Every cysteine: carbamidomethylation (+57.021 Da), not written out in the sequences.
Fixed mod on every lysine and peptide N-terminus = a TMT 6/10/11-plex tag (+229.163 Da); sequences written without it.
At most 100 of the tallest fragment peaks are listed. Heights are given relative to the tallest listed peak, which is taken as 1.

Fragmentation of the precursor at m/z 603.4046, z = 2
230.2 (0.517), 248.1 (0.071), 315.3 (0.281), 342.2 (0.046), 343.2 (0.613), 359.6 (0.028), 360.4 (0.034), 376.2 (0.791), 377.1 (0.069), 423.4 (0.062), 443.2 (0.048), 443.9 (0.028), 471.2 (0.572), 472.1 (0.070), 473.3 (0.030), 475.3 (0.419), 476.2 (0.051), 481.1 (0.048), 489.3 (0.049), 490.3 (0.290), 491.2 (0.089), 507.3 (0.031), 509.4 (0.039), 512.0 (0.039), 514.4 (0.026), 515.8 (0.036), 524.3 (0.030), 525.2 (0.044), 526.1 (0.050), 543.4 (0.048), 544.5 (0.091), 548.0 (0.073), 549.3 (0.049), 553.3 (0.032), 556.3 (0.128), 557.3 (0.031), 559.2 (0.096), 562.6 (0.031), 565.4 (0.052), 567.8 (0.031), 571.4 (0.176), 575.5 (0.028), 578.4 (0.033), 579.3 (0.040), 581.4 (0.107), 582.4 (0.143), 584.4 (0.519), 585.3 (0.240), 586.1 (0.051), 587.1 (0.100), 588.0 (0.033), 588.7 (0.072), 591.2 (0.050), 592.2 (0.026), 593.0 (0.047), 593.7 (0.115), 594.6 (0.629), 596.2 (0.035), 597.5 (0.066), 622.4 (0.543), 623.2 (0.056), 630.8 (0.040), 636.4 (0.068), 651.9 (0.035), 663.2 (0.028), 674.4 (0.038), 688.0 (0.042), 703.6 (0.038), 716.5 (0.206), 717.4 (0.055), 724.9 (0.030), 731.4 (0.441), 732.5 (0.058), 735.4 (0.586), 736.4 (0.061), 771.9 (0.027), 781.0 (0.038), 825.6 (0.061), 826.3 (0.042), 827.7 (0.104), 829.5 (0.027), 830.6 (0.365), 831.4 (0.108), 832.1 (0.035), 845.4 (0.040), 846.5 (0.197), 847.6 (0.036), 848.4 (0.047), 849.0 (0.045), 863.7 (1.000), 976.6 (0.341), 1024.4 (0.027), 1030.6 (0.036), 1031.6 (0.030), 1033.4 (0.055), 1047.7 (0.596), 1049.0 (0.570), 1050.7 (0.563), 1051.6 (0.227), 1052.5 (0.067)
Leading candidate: GALLFVK (0.95)
Modified residues: only the fixed ones | Formula: C53[13C]8H102N10[15N]2O12 | Calculated mass: 1204.7949 Da | Precursor error: -0.2 ppm | Bond coverage: 4 of 6 | Precursor neutral mass: 1204.795 Da | Peptide ends: one end was not made by the enzyme | Order not shown by the fragments: G1-L3
What each peak is:
y1+ 376.2
y1+ isotope 377.1
b3+ 471.2
b3+ isotope 472.1
y2+ 475.3
y2+ isotope 476.2
a4+ 556.3
b4+ 584.4
b4+ isotope 585.3
prec-H2O++ 594.6
y3+ 622.4
b5+ 731.4
b5+ isotope 732.5
y4+ 735.4
y4+ isotope 736.4
b6+ 830.6

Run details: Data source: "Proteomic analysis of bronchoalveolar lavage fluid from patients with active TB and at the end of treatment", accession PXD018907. The sample is from Homo sapiens. Sample conditions: material: bronchoalveolar lavage fluid supernatant; mixed groups: active TB pretreatment and end of treatment in one TMT set; extract: albumin and IgG depleted, C18 StageTip fractionated peptides; fraction: fraction 10. Proteolytic enzyme: trypsin. Instrument = Orbitrap Fusion Lumos; fragmentation = CID. Expect fragment mass errors of up to 0.5 m/z.